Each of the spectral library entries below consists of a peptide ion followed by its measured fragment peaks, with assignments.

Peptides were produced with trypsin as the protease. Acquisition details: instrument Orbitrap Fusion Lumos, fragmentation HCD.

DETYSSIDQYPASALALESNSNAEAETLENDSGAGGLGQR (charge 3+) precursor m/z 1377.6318
mz[126.055] = 21
mz[136.076] = 22 imm. Y
mz[138.055] = 100
mz[144.065] = 9
mz[168.066] = 38
mz[175.119] = 29 y1+
mz[178.178] = 59
mz[186.076] = 24
mz[202.083] = 10 int. SN
mz[204.087] = 94
mz[244.093] = 10 int. DQ
mz[245.077] = 18 b2+
mz[256.129] = 10 int. PAS
mz[259.093] = 11
mz[274.093] = 34
mz[292.104] = 11
mz[303.179] = 10 y2+
mz[309.156] = 13
mz[327.167] = 13 int. PASA
mz[328.114] = 29 b3-H2O+
mz[346.125] = 33 b3+
mz[360.199] = 50 y3+
mz[366.140] = 39
mz[385.173] = 9
mz[440.251] = 15 int. PASAL
mz[491.178] = 24 b4-H2O+
mz[493.276] = 10
mz[509.191] = 10 b4+
mz[511.288] = 24 int. PASALA
mz[530.307] = 27 y5+
mz[587.327] = 57 y6+
mz[596.223] = 9 b5+
mz[624.373] = 18
mz[647.230] = 12
mz[658.364] = 20 y7+
mz[665.241] = 11 b6-H2O+
mz[673.283] = 9
mz[715.386] = 45 y8+
mz[753.415] = 14
mz[778.326] = 20 b7-H2O+
mz[786.286] = 10
mz[802.416] = 88 y9+
mz[917.442] = 33 y10+
mz[1031.488] = 83 y11+
mz[1142.520] = 13 y12-H2O+
mz[1144.524] = 11
mz[1160.528] = 95 y12+
mz[1184.479] = 17 b10-H2O+
mz[1202.485] = 25 b10+
mz[1273.614] = 51 y13+
mz[1356.645] = 17 y14-H2O+
mz[1374.661] = 75 y14+
mz[1485.693] = 13 y15-H2O+
mz[1486.676] = 14 y15-NH3+
mz[1503.706] = 51 y15+
mz[1557.721] = 14 y16-NH3+
mz[1574.744] = 67 y16+
mz[1577.720] = 9
mz[1685.776] = 10 y17-H2O+
mz[1703.785] = 37 y17+
mz[1774.829] = 23 y18+
mz[1888.881] = 14 y19+
mz[1900.495] = 10
mz[2177.968] = 11
Match probability: 99%

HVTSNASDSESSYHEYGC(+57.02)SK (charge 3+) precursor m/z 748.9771
mz[126.055] = 29
mz[129.103] = 12 y1-H2O+
mz[136.076] = 8 imm. Y
mz[138.055] = 54
mz[147.113] = 9 y1+
mz[164.118] = 7
mz[168.066] = 24
mz[178.175] = 48
mz[186.077] = 16
mz[204.087] = 50
mz[209.140] = 64 a2+
mz[215.139] = 12
mz[234.145] = 10 y2+
mz[237.135] = 43 b2+
mz[243.134] = 8
mz[276.146] = 6
mz[303.178] = 7
mz[366.141] = 5
mz[394.177] = 5 y3+
mz[408.190] = 7
mz[431.273] = 25
mz[432.276] = 33
mz[433.279] = 35
mz[440.686] = 7 y7++
mz[451.197] = 15 y4+
mz[539.258] = 6 b5+
mz[553.312] = 8
mz[555.260] = 8
mz[601.315] = 6
mz[602.316] = 15
mz[609.248] = 5 y10++
mz[610.297] = 7 b6+
mz[614.261] = 16 y5+
mz[618.321] = 6
mz[619.324] = 35
mz[620.326] = 100
mz[660.321] = 6
mz[681.369] = 5
mz[730.413] = 17
mz[731.398] = 27
mz[743.303] = 19 y6+
mz[768.372] = 38
mz[812.357] = 8 b8+
mz[838.394] = 6
mz[880.361] = 20 y7+
mz[952.948] = 10
mz[971.452] = 98
mz[1004.895] = 9 y18++
mz[1016.485] = 5
mz[1017.494] = 9
mz[1018.492] = 10
mz[1043.427] = 10 y8+
mz[1130.460] = 9 y9+
mz[1164.503] = 7
mz[1174.532] = 9
mz[1184.582] = 5
mz[1185.583] = 6
mz[1186.589] = 7
mz[1217.493] = 12 y10+
mz[1346.531] = 5 y11+
mz[1347.540] = 6 b13-H2O+
mz[1433.566] = 6 y12+
mz[1549.591] = 5
mz[1635.617] = 6 y14+
Match probability: 99%